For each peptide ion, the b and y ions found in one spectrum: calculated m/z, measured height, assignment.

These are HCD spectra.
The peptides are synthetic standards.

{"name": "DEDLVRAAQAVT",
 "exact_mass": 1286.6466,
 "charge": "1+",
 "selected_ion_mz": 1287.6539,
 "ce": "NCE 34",
 "mass": [245.077,360.104,473.188,572.256,716.405,728.357,870.432,928.557,998.490,1043.584,1069.527,1168.596,1172.627],
 "ab": [11,51,41,13,5,22,8,100,9,21,14,24,63],
 "annotation": ["b2","b3","b4","b5","y7","b6","b8","y9","b9","y10","b10","b11","y11"]}

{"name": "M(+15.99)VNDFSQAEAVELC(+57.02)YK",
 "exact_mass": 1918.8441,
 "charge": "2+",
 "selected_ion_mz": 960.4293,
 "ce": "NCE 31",
 "mass": [147.113,247.111,310.176,361.154,470.207,476.181,583.291,623.249,710.281,712.333,811.402,838.340,882.439,909.377,1011.482,1038.420,1082.519,1109.457,1210.577,1297.609,1444.678,1559.705,1673.748,1772.816],
 "ab": [12,72,35,38,93,73,74,19,8,100,44,4,61,6,58,5,79,4,34,88,28,19,24,2],
 "annotation": ["y1","b2","y2","b3","y3","b4","y4","b5","b6","y5","y6","b7","y7","b8","y8","b9","y9","b10","y10","y11","y12","y13","y14","y15"]}

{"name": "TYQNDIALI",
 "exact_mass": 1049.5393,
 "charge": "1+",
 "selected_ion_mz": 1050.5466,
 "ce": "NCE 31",
 "mass": [265.118,393.177,507.220,622.247,735.331,806.368],
 "ab": [39,45,27,100,22,27],
 "annotation": ["b2","b3","b4","b5","b6","b7"]}

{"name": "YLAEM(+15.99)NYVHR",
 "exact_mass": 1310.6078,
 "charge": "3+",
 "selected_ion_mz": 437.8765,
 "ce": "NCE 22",
 "mass": [175.119,277.155,312.178,411.246,418.198,482.719,518.237,574.310,574.779,688.353,738.313,835.388],
 "ab": [4,13,6,8,7,7,100,2,23,3,1,2],
 "annotation": ["y1","b2","y2","y3","y6^2","y7^2","y8^2","y4","y9^2","y5","b6","y6"]}

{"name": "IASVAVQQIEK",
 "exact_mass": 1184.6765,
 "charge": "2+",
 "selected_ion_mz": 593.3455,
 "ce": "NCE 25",
 "mass": [147.113,185.128,272.160,276.155,371.229,389.239,408.235,442.266,457.769,501.285,517.298,536.803,541.334,645.357,744.425,797.452,815.462,910.536,914.531,1001.563,1039.578,1072.600],
 "ab": [9,59,23,9,7,5,4,8,4,12,11,3,4,32,47,3,100,2,19,78,2,21],
 "annotation": ["y1","b2","b3","y2","b4","y3","y7^2","b5","y8^2","y9^2","y4","y10^2","b6","y5","y6","b8","y7","b9","y8","y9","b10","y10"]}

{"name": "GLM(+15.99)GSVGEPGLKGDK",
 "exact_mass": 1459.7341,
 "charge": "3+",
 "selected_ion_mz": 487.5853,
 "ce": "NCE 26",
 "mass": [147.113,171.113,318.148,319.161,357.711,375.170,422.232,447.256,450.743,462.202,500.277,543.793,561.270,572.304,617.362,645.822,714.414,843.457,900.479,999.547],
 "ab": [7,27,10,5,45,2,2,4,25,2,19,14,2,95,4,100,39,2,18,3],
 "annotation": ["y1","b2","b3","y3","y7^2","b4","y8^2","y4","y9^2","b5","y10^2","y11^2","b6","y12^2","y6","y13^2","y7","y8","y9","y10"]}

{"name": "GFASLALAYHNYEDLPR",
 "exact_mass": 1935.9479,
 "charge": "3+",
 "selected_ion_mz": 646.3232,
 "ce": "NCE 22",
 "mass": [205.097,272.172,276.134,363.166,385.256,476.250,500.283,522.249,547.287,603.781,629.325,639.299,660.372,695.841,731.360,787.902,792.389,831.418,866.936,906.432,1043.490,1206.554,1277.591],
 "ab": [53,3,23,10,9,8,4,7,5,17,4,33,3,45,100,38,2,78,94,3,2,1,1],
 "annotation": ["b2","y2","b3","b4","y3","b5","y4","y8^2","b6","y9^2","y5","y10^2","b7","y11^2","y12^2","y13^2","y6","y14^2","y15^2","y7","y8","y9","y10"]}

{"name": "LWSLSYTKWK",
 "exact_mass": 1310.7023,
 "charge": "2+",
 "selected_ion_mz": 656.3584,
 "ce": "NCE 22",
 "mass": [147.113,300.171,333.192,387.203,461.287,506.777,562.335,599.816,725.398,750.382,812.430,925.514,1012.546,1165.604],
 "ab": [5,54,7,16,4,9,7,33,9,3,23,15,100,8],
 "annotation": ["y1","b2","y2","b3","y3","y8^2","y4","y9^2","y5","b6","y6","y7","y8","b9"]}

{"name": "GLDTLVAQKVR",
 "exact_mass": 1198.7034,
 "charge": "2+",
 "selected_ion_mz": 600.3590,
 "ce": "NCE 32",
 "mass": [171.113,175.119,274.187,286.140,350.727,387.187,402.282,407.269,457.793,500.271,515.306,530.341,571.848,599.340,601.378,670.377,700.446,813.531,914.578,1025.599,1029.605],
 "ab": [21,10,7,17,5,26,9,7,18,10,20,19,3,3,80,2,100,33,19,2,30],
 "annotation": ["b2","y1","y2","b3","y6^2","b4","y3","y7^2","y8^2","b5","y9^2","y4","y10^2","b6","y5","b7","y6","y7","y8","b10","y9"]}

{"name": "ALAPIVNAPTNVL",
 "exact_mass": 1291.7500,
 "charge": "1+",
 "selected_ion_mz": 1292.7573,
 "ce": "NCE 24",
 "mass": [466.302,543.314,565.371,614.351,679.414,728.394,750.451,827.462,847.504,948.551,1037.599,1062.594,1108.636,1161.663],
 "ab": [4,53,12,28,15,27,100,14,2,4,38,10,16,51],
 "annotation": ["b5","y5","b6","y6","b7","y7","b8","y8","b9","b10","y10","b11","y11","b12"]}

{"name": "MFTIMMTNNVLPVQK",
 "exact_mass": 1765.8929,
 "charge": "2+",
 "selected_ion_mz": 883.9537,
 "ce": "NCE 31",
 "mass": [147.113,275.171,279.116,374.240,380.164,471.293,493.248,584.377,624.288,683.445,755.329,797.488,911.531,1012.579,1143.619,1183.531,1274.660,1387.744,1488.791],
 "ab": [4,11,13,2,21,100,4,17,2,4,1,5,7,16,21,3,25,5,4],
 "annotation": ["y1","y2","b2","y3","b3","y4","b4","y5","b5","y6","b6","y7","y8","y9","y10","b10","y11","y12","y13"]}

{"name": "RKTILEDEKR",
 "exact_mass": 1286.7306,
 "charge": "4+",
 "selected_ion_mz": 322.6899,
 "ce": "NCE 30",
 "mass": [143.105,152.111,175.119,193.629,216.632,250.171,274.145,285.203,303.214,338.667,371.235,386.251,395.209,428.748,432.257,499.335,547.283,612.419,676.326,789.410],
 "ab": [5,8,100,10,33,5,8,59,64,13,5,21,44,10,33,28,64,10,82,26],
 "annotation": ["b2^2","y2^2","y1","b3^2","y3^2","b4^2","y4^2","b2","y2","y5^2","b6^2","b3","y6^2","b7^2","y3","b4","y4","b5","y5","y6"]}